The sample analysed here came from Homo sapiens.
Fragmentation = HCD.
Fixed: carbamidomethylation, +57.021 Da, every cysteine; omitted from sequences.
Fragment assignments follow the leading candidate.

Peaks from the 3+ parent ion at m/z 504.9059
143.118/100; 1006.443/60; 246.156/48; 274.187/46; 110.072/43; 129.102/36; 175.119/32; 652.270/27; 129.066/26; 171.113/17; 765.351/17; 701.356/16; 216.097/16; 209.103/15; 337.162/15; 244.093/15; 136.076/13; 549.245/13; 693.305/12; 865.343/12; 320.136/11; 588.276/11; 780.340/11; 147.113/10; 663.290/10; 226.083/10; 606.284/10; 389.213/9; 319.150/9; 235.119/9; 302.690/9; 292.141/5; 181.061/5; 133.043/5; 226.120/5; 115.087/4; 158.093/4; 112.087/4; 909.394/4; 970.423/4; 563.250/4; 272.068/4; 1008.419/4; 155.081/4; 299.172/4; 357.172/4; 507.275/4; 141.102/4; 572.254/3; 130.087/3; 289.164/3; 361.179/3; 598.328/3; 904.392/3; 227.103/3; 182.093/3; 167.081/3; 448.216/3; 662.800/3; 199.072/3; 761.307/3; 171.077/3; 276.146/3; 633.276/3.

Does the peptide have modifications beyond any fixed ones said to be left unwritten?
No, there is none to report.

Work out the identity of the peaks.
175.119  y1 +R
246.156  y2 +A
361.179  y3 +D
448.216  y4 +S
606.284  y6 +TG
780.340  y8 +SS
909.394  y9 +E
1006.443  y10 +P
572.254  y11²⁺ +H
171.113  b2 +GI
299.172  b3 +Q
158.093  y1-NH3
216.097  y4-NH3²⁺
588.276  y6-H2O
563.250  y11-H2O²⁺
662.800  y13-H2O²⁺
663.290  y13-NH3²⁺
143.118  a2
209.103  internal-AH
227.103  internal-PE
235.119  internal-HP
337.162  internal-QAH
110.072  imm. H
112.087  imm. R-NH3

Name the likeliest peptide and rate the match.
GIQAHPESSTGSDAR 99%

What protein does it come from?
Deoxynucleotidyltransferase terminal-interacting protein 2 (DNTTIP2, Q5QJE6), residues 30 to 44.

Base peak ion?
That peak, m/z 143.118, is a2: the first 2 residues (GI), charge 1+, minus CO.

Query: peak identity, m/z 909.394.
It is y9 at m/z 909.394: the last 9 residues (ESSTGSDAR), charge 1+.

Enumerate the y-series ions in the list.
y1, y2, y3, y4, y6, y8, y9, y10 and y11.